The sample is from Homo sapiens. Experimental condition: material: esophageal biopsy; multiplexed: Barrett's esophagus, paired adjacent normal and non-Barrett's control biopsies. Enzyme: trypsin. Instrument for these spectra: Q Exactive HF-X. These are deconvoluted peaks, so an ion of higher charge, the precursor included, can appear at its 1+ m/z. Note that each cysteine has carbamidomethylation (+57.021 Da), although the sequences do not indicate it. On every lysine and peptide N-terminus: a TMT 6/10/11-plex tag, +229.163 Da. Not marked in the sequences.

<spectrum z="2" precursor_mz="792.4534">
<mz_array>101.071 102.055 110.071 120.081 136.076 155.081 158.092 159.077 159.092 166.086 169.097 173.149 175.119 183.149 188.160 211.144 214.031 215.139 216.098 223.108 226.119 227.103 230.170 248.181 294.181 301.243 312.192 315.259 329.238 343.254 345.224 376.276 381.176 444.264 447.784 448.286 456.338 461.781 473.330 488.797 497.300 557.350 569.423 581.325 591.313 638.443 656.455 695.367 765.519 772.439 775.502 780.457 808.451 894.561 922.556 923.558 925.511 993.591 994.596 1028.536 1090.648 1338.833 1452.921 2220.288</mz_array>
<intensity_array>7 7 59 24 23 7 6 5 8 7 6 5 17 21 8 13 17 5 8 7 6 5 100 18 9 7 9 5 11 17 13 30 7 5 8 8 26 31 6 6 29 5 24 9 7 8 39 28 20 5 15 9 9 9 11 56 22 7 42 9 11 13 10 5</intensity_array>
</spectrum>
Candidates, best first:
- LLISHEAPLTGGF (very strong, 99%)
PTMs: only the fixed ones; Elemental formula: C71[13C]4H119N16[15N]O20; Intensity explained: 48%; Backbone bonds with an ion: 10 of 12; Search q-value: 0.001; From protein: 2-oxoisovalerate dehydrogenase subunit beta, mitochondrial (BCKDHB, P21953); Position in protein: 325-337; Taxon: Homo sapiens; Neutral mass: 1582.892 Da; Specificity: one end was not made by the enzyme
Peak annotations: [(102.06, "Imm-E"), (110.07, "Imm-H"), (120.08, "Imm-F"), (166.09, "y1"), (216.10, "internal-TGG"), (223.11, "y2"), (230.17, "whole tag"), (294.18, "internal-PLT-18"), (312.19, "internal-PLT"), (315.26, "a1"), (343.25, "b1"), (381.18, "y4"), (456.34, "b2"), (461.78, "b6^2"), (497.30, "b7^2"), (569.42, "b3"), (591.31, "y6"), (638.44, "b4-18"), (656.46, "b4"), (775.50, "b5-18"), (894.56, "a6"), (922.56, "b6"), (993.59, "b7"), (1090.65, "b8")]